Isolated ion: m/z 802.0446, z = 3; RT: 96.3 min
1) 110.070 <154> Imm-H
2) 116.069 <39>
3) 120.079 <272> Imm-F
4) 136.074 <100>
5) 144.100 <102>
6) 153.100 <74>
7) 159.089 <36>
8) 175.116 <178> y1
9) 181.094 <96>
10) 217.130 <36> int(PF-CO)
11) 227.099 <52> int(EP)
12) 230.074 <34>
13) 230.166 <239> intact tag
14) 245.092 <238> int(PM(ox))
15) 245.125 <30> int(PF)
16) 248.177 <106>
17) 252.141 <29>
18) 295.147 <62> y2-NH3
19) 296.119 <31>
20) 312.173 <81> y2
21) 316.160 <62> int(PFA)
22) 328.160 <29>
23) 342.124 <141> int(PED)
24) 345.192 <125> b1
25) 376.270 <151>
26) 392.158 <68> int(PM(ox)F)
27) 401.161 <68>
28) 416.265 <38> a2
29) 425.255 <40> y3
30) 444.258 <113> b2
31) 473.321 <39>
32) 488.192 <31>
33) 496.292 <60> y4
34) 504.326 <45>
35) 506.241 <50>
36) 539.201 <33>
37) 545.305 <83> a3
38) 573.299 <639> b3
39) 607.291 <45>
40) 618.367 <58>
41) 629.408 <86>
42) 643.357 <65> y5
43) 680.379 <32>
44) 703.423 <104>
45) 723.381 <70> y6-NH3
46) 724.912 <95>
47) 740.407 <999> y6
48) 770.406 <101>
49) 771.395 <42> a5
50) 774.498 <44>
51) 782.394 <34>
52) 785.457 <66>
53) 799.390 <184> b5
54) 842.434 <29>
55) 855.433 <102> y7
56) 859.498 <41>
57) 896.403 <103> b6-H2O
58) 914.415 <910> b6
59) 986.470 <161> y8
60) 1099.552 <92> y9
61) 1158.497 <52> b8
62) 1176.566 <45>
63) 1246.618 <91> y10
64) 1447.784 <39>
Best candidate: (tmt)-DVEPEDPM(ox)FLMDPFAIHR
Estimated probability: 99%
Modifications: a TMT 6/10/11-plex tag on the N-terminus and oxidation on M8
Formula: C105[13C]4H163N24[15N]O32S2
Calculated mass: 2403.1442 Da
Precursor error: -13.4 ppm
Explained intensity: 74%
Bonds covered: 15 of 17

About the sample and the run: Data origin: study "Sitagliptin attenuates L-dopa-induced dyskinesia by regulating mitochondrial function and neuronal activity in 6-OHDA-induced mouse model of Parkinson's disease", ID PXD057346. Species sampled: Mus musculus. Experimental condition: run type: fraction series; material: striatum; mixed conditions: vehicle + L-dopa and sitagliptin + L-dopa; fraction: fraction 09. The digestion used trypsin. The mass spectrometer used was Orbitrap Exploris 240, with HCD as the fragmentation method.